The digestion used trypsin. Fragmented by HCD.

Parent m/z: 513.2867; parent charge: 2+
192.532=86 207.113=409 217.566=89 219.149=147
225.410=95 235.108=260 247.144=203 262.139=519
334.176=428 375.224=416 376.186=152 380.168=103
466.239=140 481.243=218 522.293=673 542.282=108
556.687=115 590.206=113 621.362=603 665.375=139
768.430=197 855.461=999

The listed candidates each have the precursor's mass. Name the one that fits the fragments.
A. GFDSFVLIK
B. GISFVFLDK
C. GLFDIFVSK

B; GISFVFLDK. b and y ions matched in the spectrum: 0 for A, 6 for B and 1 for C.

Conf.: 99%
What each peak is:
* 262.14 = y2
* 375.22 = y3
* 522.29 = y4
* 621.36 = y5
* 768.43 = y6
* 855.46 = y7
* 207.11 = int SF-CO
* 219.15 = int FV-CO
* 235.11 = int SF
* 247.14 = int FV
* 334.18 = int SFV
* 376.19 = int FLD
* 481.24 = int SFVF